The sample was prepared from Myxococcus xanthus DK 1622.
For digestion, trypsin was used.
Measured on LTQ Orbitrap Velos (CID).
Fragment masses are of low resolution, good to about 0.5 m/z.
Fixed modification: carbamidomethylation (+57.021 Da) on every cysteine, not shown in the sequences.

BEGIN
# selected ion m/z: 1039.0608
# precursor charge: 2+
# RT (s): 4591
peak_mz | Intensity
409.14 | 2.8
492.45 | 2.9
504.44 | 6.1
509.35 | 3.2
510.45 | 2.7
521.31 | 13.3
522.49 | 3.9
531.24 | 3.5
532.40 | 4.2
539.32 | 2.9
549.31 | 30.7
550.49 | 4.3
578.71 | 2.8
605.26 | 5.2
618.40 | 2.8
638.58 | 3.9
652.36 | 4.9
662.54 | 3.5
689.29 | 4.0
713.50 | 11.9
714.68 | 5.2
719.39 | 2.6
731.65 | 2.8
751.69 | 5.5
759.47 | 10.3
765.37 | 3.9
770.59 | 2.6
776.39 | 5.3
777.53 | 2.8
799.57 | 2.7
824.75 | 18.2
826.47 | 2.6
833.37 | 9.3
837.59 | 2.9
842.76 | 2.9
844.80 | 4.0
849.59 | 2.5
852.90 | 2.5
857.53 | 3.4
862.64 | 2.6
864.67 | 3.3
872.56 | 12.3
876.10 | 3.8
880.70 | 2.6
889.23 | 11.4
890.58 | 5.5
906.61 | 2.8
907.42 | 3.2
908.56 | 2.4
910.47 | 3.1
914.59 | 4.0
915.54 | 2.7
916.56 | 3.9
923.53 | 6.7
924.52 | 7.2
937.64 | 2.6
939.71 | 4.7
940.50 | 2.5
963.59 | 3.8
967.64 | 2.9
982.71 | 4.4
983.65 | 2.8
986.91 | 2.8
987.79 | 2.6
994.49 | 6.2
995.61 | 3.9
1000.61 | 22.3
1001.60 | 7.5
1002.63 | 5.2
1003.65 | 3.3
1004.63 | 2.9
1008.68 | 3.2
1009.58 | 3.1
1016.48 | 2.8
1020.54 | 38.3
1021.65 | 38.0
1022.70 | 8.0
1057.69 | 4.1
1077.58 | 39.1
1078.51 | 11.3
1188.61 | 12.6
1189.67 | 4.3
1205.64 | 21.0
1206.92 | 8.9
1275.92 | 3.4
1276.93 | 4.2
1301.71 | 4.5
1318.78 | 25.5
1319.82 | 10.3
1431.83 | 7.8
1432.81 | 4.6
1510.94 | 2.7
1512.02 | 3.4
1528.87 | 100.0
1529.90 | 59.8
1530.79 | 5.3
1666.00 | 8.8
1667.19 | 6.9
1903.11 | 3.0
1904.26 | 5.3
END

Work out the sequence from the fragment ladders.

A neutral mass of 2076.107 Da follows from the precursor at m/z 1039.0608 with charge 2+.

y ladder, starting at 19.018 for water plus a proton, read from the C-terminus:
y? 605.26: +586.24 = a stretch of undetermined residues
y? 719.39: +114.13 = a mass that would fit N, or G + G
y? 776.39: +57.00 = G
y? 923.53: +147.14 = F
y? 1020.54: +97.01 = P
y? 1077.58: +57.04 = G
y? 1205.64: +128.06 = K/Q
y? 1318.78: +113.14 = L/I
y? 1431.83: +113.05 = L/I
y? 1528.87: +97.04 = P
y? 1666.00: +137.13 = H
Going from the last y ion to the whole peptide (MH+): 411.11 = a stretch of undetermined residues

b series, N-terminal end first, starting from the mass of a proton (1.007):
b? 549.31: +548.30 = a stretch of undetermined residues
b? 759.47: +210.16 = a gap that fits L/I + P (order open)
b? 872.56: +113.09 = L/I
b? 1000.61: +128.05 = K/Q
b? 1057.69: +57.08 = G
b? 1903.11: +845.42 = a stretch of undetermined residues
From the final b ion to the whole peptide (MH+ minus water): 155.99 = R

Joining the ladders at b 1903.11 and y 605.26: 430.25 = a stretch of undetermined residues

The steps fix (411.11 Da)HPLL(K/Q)GPFG(114.13 Da)(430.25 Da)R, where a mass stands for residues that they leave open. Mass does not tell L from I, so L stands for either.

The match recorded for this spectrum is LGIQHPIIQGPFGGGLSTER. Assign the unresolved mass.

411.11: LGIQ, 411.248 by calculation
114.13: GG, 114.043 by calculation
430.25: LSTE, 430.206 by calculation
Its calculated mass is 2076.112 Da, and the precursor gives 2076.107.

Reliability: 99%
Matched peaks:
a5	521.31
b5-NH3	532.40
y11++	539.32
b5	549.31
b5 M+1	550.49
y5	605.26
a6	618.40
y7	719.39
b7	759.47
y8	776.39
y8 M+1	777.53
y16-H2O++	824.75
y16++	833.37
b8	872.56
y9	923.53
b9	1000.61
b9 M+1	1001.60
y10	1020.54
b10	1057.69
y11	1077.58
y11 M+1	1078.51
y12-NH3	1188.61
y12-NH3 M+1	1189.67
y12	1205.64
y13	1318.78
y13 M+1	1319.82
y14	1431.83
y14 M+1	1432.81
y15	1528.87
y15 M+1	1529.90
y16	1666.00
y16 M+1	1667.19
b19	1903.11